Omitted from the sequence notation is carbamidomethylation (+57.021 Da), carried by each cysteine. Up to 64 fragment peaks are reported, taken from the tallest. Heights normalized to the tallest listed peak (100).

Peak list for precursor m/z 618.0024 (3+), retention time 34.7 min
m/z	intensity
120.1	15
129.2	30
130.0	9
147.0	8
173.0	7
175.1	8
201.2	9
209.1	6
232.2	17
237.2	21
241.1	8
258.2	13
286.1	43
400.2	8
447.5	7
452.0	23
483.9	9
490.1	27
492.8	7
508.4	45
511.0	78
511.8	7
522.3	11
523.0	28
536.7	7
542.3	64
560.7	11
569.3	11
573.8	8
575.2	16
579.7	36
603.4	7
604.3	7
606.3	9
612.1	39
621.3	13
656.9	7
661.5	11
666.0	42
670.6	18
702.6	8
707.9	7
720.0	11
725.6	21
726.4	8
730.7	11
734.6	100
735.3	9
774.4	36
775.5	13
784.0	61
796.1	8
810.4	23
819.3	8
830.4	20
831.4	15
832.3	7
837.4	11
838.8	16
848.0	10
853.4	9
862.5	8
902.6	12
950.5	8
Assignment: DGLVHVSEIKNERVEK
Posterior probability: 99%
PTMs: none
Molecular formula: C79H134N24O27
Calculated mass: 1850.9850 Da
Share of listed intensity explained: 53%
Bond coverage: 11 of 15
Labelled peaks: {"y1": 147.0, "y6": 774.4, "y7": 902.6, "y7++": 452.0, "y8++": 508.4, "y11++": 666.0, "y12++": 734.6, "y12+++": 490.1, "y13++": 784.0, "y15+++": 579.7, "b2": 173.0, "b3": 286.1, "b5": 522.3, "b6": 621.3, "b8": 837.4, "b9": 950.5, "b12++": 661.5, "b15++": 853.4, "y1-H2O": 129.2, "y11-H2O++": 656.9, "y12-H2O++": 725.6, "b6-H2O": 603.4, "a3 or y2-H2O": 258.2, "precursor-H2O+++": 612.1, "y6 isotope": 775.5}

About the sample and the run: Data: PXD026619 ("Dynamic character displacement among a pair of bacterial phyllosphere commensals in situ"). Species listed for the study: Rhizobium sp. Leaf68 and Sphingomonas sp. Leaf257. Enzyme: trypsin. Run on Orbitrap Fusion, fragmented with HCD. Expect fragment mass errors of up to 0.5 m/z.